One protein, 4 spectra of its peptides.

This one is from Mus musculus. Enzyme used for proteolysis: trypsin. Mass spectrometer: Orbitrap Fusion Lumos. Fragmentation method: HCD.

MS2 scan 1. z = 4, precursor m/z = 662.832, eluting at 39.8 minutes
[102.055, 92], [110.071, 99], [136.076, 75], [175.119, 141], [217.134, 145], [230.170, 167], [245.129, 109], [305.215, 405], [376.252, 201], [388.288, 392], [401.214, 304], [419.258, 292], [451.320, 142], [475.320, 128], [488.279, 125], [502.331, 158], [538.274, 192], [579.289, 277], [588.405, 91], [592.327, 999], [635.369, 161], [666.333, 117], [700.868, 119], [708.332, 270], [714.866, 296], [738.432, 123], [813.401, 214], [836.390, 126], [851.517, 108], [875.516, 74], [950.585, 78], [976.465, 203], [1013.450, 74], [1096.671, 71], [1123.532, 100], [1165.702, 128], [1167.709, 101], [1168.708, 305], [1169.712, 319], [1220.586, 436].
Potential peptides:
1. [TMTpro]-NC[Carbamidomethyl]EQC[Carbamidomethyl]K[TMTpro]PFYFQHPER	99%
Matched peaks: 175.12 is y1+, 401.21 is y3+, 538.27 is y4+, 666.33 is y5+, 813.40 is y6+, 976.47 is y7+, 1123.53 is y8+, 1220.59 is y9+, 419.26 is b1+, 579.29 is b2+, 708.33 is b3+, 836.39 is b4+, 714.87 is b6++, 102.06 is imm E, 110.07 is imm H, 136.08 is imm Y, 305.22 is whole tag

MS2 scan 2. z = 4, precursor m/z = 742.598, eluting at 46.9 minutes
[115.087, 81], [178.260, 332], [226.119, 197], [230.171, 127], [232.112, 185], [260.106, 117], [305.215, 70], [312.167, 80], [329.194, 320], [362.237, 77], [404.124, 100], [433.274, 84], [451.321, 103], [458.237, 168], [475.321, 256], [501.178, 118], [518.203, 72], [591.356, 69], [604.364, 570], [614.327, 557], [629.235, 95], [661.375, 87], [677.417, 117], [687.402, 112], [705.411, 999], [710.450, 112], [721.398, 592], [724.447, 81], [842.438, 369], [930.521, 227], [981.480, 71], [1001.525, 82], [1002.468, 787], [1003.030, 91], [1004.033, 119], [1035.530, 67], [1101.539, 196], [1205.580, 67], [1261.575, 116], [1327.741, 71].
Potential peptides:
1. [TMTpro]-GIETPQC[Carbamidomethyl]DQSTGQC[Carbamidomethyl]VC[Carbamidomethyl]VEGVEGPR	99%
Matched peaks: 329.19 is y3+, 458.24 is y4+, 614.33 is y6+, 842.44 is y8+, 1002.47 is y9+, 1101.54 is y10+, 1261.58 is y11+, 362.24 is b1+, 475.32 is b2+, 604.36 is b3+, 705.41 is b4+, 930.52 is b6+, 1205.58 is b8+, 312.17 is y3-NH3+, 687.40 is b4-H2O+, 677.42 is a4+, 226.12 is int PQ, 232.11 is int C[Carbamidomethyl]V-CO, 260.11 is int C[Carbamidomethyl]V, 404.12 is int QC[Carbamidomethyl]D, 501.18 is int PQC[Carbamidomethyl]D, 629.24 is int PQC[Carbamidomethyl]DQ, 305.22 is whole tag

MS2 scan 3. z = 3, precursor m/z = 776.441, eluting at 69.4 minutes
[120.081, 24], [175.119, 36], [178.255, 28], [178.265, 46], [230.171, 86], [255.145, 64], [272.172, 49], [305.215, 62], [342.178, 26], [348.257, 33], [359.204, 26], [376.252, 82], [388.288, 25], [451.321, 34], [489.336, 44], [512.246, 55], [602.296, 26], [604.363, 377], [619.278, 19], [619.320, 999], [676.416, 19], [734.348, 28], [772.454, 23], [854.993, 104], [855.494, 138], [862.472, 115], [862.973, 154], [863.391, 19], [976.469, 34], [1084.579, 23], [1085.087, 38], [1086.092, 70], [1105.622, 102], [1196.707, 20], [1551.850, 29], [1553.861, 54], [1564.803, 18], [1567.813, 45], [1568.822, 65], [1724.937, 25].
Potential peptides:
1. [TMTpro]-ALDPAFK[TMTpro]IEDPYSPR	90%
Matched peaks: 175.12 is y1+, 272.17 is y2+, 359.20 is y3+, 619.32 is y5+, 734.35 is y6+, 863.39 is y7+, 976.47 is y8+, 862.47 is y12++, 376.25 is b1+, 489.34 is b2+, 604.36 is b3+, 772.45 is b5+, 676.42 is b7++, 854.99 is b10++, 255.15 is y2-NH3+, 342.18 is y3-NH3+, 602.30 is y5-NH3+, 348.26 is a1+, 120.08 is imm F, 305.22 is whole tag, 855.49 is b10++ iso1, 862.97 is y12++ iso1

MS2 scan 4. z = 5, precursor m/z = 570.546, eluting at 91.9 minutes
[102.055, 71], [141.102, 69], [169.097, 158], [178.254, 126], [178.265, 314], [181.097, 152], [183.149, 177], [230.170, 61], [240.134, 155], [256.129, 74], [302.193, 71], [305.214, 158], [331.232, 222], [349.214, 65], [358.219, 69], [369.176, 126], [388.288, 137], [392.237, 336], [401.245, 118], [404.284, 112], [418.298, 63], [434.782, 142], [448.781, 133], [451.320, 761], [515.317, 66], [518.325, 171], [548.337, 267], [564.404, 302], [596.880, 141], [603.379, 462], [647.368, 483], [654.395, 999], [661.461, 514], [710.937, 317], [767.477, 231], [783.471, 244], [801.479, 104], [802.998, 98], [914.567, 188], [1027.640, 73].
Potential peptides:
1. [TMTpro]-VNEIK[TMTpro]DILAQSPAAEPLK[TMTpro]	99%
Matched peaks: 451.32 is y1+, 564.40 is y2+, 661.46 is y3+, 331.23 is y3++, 515.32 is y7++, 404.28 is b1+, 518.33 is b2+, 647.37 is b3+, 596.88 is b5++, 654.40 is b6++, 710.94 is b7++, 767.48 is b8++, 803.00 is b9++, 914.57 is y6-H2O+, 141.10 is int PA-CO, 169.10 is int PA, 240.13 is int PAA, 256.13 is int SPA, 369.18 is int PAAE, 548.34 is int K[TMTpro]D, 102.06 is imm E, 305.21 is whole tag

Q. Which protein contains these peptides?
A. Laminin subunit beta-1 (Lamb1, P02469).